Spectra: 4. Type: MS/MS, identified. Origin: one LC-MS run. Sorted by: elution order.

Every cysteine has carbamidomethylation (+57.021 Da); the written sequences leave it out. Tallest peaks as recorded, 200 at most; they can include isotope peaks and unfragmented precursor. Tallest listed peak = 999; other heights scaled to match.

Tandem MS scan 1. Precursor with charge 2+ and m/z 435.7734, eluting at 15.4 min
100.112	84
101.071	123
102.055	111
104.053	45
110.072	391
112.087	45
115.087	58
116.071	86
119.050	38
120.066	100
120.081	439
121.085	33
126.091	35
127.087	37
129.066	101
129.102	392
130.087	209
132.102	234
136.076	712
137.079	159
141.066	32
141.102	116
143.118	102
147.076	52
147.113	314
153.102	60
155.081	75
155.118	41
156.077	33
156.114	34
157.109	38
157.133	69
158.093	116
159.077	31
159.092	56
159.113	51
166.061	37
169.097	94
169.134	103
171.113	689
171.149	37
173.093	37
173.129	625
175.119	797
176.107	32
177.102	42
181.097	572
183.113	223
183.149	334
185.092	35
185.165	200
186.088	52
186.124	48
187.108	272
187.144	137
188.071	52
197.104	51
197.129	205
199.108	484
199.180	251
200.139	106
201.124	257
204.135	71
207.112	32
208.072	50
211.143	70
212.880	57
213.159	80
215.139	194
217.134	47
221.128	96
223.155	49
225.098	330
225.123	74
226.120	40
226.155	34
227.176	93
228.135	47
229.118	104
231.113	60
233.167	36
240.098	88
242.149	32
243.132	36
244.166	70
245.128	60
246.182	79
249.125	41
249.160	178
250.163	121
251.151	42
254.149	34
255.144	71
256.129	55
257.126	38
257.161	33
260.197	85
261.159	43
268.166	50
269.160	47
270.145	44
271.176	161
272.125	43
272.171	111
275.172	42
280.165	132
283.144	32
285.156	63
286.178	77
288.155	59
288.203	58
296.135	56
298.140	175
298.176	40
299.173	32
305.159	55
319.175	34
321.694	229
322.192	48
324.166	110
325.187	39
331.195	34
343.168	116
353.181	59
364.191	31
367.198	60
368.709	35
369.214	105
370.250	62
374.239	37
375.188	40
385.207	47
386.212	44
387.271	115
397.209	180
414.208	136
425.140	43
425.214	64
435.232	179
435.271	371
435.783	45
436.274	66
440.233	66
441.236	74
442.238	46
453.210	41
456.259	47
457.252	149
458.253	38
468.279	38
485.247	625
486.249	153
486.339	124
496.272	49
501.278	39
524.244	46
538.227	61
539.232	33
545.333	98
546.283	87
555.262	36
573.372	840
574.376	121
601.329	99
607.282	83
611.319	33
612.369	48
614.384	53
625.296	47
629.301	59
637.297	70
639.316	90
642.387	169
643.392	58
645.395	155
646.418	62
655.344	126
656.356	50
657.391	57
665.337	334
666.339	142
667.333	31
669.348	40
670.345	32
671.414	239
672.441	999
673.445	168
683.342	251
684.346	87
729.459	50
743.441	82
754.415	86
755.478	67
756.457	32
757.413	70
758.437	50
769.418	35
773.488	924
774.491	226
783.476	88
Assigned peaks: 175.119 (y(1) +R) | 288.203 (y(2) +I) | 387.271 (y(3) +V) | 486.339 (y(4) +V) | 573.372 (y(5) +S) | 672.441 (y(6) +V) | 773.488 (y(7) +T) | 199.108 (b(2) +PT) | 298.176 (b(3) +V) | 385.207 (b(4) +S) | 157.109 (y(1)-H2O) | 158.093 (y(1)-NH3) | 271.176 (y(2)-NH3) | 755.478 (y(7)-H2O) | 756.457 (y(7)-NH3) | 181.097 (b(2)-H2O) | 280.165 (b(3)-H2O) | 367.198 (b(4)-H2O) | 171.113 (a(2)) | 268.166 (internal VSV-H2O) | 270.145 (internal TVS-H2O) | 286.178 (internal VSV) | 288.155 (internal TVS) | 112.087 (immonium R-NH3) | 574.376 (y(5) iso1) | 673.445 (y(6) iso1) | 774.491 (y(7) iso1)
Ranking:
  PTVSVVIR | high, 99%
Modifications: none
Formula: C39H71N11O11
Mass error: -1.4 ppm
Intensity explained: 29%

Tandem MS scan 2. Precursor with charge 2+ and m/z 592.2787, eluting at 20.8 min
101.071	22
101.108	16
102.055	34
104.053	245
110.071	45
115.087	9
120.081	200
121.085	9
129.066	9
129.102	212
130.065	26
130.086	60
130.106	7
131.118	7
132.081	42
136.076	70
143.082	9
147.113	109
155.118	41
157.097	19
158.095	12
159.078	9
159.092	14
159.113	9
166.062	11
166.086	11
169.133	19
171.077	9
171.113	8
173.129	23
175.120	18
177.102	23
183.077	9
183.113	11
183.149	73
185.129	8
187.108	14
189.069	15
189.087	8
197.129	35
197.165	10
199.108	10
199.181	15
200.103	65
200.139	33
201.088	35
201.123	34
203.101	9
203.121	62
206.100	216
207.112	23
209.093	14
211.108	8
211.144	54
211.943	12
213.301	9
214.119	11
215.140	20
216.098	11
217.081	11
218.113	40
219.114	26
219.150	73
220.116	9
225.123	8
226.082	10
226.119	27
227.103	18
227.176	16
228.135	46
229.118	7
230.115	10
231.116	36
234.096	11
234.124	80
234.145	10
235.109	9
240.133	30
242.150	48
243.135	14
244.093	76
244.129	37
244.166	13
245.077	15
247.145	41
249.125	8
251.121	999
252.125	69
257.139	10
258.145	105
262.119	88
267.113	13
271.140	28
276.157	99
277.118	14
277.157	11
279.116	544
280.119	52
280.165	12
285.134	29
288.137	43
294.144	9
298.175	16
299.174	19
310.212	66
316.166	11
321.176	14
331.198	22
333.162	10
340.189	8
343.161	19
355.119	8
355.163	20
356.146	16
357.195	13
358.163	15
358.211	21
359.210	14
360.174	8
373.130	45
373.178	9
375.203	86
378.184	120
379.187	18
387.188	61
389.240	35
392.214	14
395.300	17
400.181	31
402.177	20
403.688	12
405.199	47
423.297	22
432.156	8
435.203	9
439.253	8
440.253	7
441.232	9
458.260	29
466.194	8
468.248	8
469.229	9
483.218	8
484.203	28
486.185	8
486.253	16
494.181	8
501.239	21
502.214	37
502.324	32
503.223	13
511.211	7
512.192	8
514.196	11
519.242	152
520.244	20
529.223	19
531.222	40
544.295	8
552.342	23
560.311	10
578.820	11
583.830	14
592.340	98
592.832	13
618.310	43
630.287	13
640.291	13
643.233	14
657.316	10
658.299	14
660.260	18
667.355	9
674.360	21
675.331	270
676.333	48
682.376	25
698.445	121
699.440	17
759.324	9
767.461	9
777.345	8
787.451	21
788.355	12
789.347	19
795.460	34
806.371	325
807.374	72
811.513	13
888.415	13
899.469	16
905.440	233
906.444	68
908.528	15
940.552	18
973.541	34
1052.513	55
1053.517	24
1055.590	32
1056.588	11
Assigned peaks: 147.113 (y(1) +K) | 276.157 (y(2) +E) | 405.199 (y(3) +E) | 519.242 (y(4) +N) | 618.310 (y(5) +V) | 675.331 (y(6) +G) | 806.371 (y(7) +M) | 403.688 (y(7)++) | 905.440 (y(8) +V) | 1052.513 (y(9) +F) | 279.116 (b(2) +MF) | 378.184 (b(3) +V) | 129.102 (y(1)-H2O) | 130.086 (y(1)-NH3) | 258.145 (y(2)-H2O) | 387.188 (y(3)-H2O) | 502.214 (y(4)-NH3) | 657.316 (y(6)-H2O) | 658.299 (y(6)-NH3) | 788.355 (y(7)-H2O) | 789.347 (y(7)-NH3) | 888.415 (y(8)-NH3) | 360.174 (b(3)-H2O) | 251.121 (a(2)) | 157.097 (internal GV) | 189.069 (internal MG) | 203.121 (internal VM-CO) | 214.119 (internal VN) | 216.098 (internal NE-CO) | 219.150 (internal FV-CO) | 226.082 (internal NE-H2O) | 231.116 (internal VM) | 244.093 (internal NE) | 247.145 (internal FV) | 271.140 (internal GVN) | 288.137 (internal VMG) | 343.161 (internal VNE) | 400.181 (internal GVNE) | 101.108 (immonium K) | 102.055 (immonium E) | 104.053 (immonium M) | 120.081 (immonium F) | 121.085 (immonium F iso1) | 130.106 (y(1)-H2O iso1) | 252.125 (a(2) iso1) | 280.119 (b(2) iso1) | 379.187 (b(3) iso1) | 520.244 (y(4) iso1) | 676.333 (y(6) iso1) | 807.374 (y(7) iso1) | 906.444 (y(8) iso1) | 1053.517 (y(9) iso1)
Ranking:
  MFVMGVNEEK | high, 99%
Modifications: none
Formula: C51H82N12O16S2
Mass error: +1.3 ppm
Intensity explained: 60%

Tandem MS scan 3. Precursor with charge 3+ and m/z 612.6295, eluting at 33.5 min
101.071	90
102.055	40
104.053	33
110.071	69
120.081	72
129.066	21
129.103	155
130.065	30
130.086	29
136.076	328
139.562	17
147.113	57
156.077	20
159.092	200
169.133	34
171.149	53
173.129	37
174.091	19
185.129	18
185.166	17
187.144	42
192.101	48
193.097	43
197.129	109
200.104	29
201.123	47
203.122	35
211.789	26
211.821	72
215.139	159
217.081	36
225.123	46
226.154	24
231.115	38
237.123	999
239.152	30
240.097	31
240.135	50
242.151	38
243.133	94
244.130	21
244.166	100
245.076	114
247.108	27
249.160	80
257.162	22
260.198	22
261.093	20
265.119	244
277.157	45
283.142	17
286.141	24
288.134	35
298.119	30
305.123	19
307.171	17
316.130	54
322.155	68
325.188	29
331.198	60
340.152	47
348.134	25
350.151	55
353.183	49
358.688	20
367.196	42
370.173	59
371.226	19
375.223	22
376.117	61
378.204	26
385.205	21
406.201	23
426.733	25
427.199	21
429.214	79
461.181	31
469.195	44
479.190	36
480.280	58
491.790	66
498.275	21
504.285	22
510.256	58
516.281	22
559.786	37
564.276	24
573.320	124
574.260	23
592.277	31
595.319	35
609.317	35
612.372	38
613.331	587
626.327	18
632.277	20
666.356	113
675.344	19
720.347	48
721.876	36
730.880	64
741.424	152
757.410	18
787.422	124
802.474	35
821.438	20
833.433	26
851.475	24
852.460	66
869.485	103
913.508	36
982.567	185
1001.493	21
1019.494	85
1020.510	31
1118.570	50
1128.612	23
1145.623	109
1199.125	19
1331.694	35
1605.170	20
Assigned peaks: 147.113 (y(1) +K) | 504.285 (y(4) +KND) | 720.347 (y(6) +TD) | 833.433 (y(7) +I) | 1019.494 (y(9) +GE) | 510.256 (y(9)++) | 1118.570 (y(10) +V) | 559.786 (y(10)++) | 609.317 (y(11)++ +V) | 243.133 (b(2) +EL) | 129.103 (y(1)-H2O) | 130.086 (y(1)-NH3) | 244.130 (y(2)-H2O) | 1001.493 (y(9)-H2O) | 225.123 (b(2)-H2O) | 340.152 (b(3)-H2O) | 469.195 (b(4)-H2O) | 102.055 (a(1)) | 215.139 (a(2)) | 104.053 (immonium M)
Ranking:
  ELDEMVVGEITDKNDK selected as M+1 | fairly high, 90%
Modifications: none
Formula: C76H127N19O31S
Intensity explained: 14%

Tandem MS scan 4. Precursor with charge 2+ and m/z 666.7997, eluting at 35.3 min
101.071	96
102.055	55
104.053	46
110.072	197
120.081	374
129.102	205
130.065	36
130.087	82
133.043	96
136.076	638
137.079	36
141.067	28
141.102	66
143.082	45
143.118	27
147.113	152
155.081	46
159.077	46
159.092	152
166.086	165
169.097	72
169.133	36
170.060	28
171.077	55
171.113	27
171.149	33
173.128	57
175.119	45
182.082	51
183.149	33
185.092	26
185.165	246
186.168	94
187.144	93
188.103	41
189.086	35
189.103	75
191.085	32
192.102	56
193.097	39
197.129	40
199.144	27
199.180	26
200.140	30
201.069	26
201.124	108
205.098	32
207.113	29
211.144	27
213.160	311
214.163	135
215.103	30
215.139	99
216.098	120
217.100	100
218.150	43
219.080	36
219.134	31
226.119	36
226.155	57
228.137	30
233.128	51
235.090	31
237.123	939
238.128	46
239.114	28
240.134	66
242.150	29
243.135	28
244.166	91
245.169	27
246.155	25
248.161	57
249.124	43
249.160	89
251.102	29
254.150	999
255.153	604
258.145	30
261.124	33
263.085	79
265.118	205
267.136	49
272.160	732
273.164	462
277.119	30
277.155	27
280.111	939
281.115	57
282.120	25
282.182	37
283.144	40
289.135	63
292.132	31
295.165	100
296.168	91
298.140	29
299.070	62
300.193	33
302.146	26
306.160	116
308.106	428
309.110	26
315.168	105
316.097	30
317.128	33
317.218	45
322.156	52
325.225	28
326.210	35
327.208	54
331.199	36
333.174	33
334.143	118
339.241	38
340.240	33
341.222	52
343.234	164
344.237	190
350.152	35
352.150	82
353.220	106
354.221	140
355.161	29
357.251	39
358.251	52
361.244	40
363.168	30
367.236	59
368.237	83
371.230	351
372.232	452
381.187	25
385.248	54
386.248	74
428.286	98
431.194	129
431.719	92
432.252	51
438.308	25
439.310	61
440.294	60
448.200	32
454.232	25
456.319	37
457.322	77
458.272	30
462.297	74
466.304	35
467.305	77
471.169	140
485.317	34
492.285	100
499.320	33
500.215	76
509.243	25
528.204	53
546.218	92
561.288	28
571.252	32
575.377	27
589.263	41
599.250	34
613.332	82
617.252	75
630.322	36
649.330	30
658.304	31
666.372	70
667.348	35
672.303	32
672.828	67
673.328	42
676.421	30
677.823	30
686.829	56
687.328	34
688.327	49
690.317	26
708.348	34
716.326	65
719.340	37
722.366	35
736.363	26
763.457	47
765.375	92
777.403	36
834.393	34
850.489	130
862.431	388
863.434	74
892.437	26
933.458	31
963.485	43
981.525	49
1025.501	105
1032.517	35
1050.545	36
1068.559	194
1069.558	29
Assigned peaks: 147.113 (y(1) +K) | 317.218 (y(3) +AV) | 561.288 (y(5) +ED) | 765.375 (y(7) +GF) | 862.431 (y(8) +P) | 431.719 (y(8)++) | 1025.501 (y(9) +Y) | 308.106 (b(2) +CF) | 471.169 (b(3) +Y) | 129.102 (y(1)-H2O) | 130.087 (y(1)-NH3) | 300.193 (y(3)-NH3) | 133.043 (a(1)) | 280.111 (a(2)) | 334.143 (internal GFE) | 431.194 (internal PGFE) | 546.218 (internal PGFED) | 617.252 (internal PGFEDA) | 102.055 (immonium E) | 120.081 (immonium F) | 136.076 (immonium Y) | 137.079 (immonium Y iso1) | 281.115 (a(2) iso1) | 282.120 (a(2) iso2) | 309.110 (b(2) iso1) | 863.434 (y(8) iso1)
Ranking:
  CFYPGFEDAVK | fairly high, 85%
Modifications: only the fixed ones
Formula: C62H85N13O18S
Mass error: -0.6 ppm
Intensity explained: 24%

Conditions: Species of origin: Saccharomyces cerevisiae. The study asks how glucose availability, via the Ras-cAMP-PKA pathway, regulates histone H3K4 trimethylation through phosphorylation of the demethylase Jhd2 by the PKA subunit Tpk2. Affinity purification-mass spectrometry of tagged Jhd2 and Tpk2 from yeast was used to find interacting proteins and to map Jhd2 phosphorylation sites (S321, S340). Conditions of this sample: material: affinity-purified protein complexes from cell lysate; medium: YPD rich medium; time: grown to OD600 1.0; extract: anti-FLAG or IgG bead affinity purification, on-bead trypsin digest. The digesting enzyme was trypsin. Tandem mass spectra were obtained on Q Exactive HF by means of HCD fragmentation.